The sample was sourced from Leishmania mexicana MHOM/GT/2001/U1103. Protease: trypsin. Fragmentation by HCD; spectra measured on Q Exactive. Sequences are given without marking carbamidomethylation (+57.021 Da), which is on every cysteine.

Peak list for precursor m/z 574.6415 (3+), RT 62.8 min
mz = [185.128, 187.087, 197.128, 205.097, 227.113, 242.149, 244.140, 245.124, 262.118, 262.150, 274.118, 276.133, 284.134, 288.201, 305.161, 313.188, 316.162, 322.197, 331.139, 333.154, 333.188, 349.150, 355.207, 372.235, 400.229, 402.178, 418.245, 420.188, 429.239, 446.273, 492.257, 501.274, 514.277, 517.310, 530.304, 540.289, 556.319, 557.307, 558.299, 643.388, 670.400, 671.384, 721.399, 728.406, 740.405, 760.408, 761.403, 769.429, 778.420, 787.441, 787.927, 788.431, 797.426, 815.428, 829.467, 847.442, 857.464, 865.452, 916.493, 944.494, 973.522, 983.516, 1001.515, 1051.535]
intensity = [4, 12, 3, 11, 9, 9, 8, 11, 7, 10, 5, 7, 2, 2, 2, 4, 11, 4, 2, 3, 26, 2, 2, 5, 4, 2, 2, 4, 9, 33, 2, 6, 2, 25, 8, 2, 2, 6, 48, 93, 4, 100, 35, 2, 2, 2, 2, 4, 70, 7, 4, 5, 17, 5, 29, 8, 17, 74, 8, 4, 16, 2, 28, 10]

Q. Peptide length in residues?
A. The peptide is 17 residues long.

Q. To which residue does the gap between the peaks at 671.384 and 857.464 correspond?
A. Spacing 186.080 -> tryptophan (W), residue mass 186.079.

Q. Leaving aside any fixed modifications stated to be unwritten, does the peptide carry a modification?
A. No reportable modification.

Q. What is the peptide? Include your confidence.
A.
1. SRGVTGLWSGFGALASR (0.99)

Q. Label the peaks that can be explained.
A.
b7: 671.38
a7: 643.39
y9: 865.45
y8: 778.42
b6: 558.30
y7: 721.40
y4: 446.27
a8: 829.47
b10: 1001.52
y3: 333.19
y5: 517.31
b8: 857.46
a10: 973.52
y3-17: 316.16
internal GF: 205.10
y2-17: 245.12
y2: 262.15
y10: 1051.54
b2-17: 227.11
internal GAL: 242.15
b8^2+: 429.24
a9: 916.49
a6: 530.30
y9-18: 847.44
b2: 244.14
internal FGA: 276.13
internal GFG: 262.12
y6-17: 557.31
b5: 501.27
a4: 372.24
internal WS: 274.12
b9: 944.49
internal AL: 185.13
internal GALA: 313.19
b4: 400.23
internal GFGA: 333.15
b6-18: 540.29
b3-17: 284.13
y6-18: 556.32
internal WSG: 331.14
b10-18^2+: 492.26
y8-18: 760.41
internal SGFG: 349.15

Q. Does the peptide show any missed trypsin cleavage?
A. The count is 1, after R2.

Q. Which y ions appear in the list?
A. y2, y3, y4, y5, y7, y8, y9 and y10.

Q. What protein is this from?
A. Mitochondrial carrier protein (LMXM_18_1290, E9ARR3), residues 169 to 185; it is shared, with other genes numbering 1.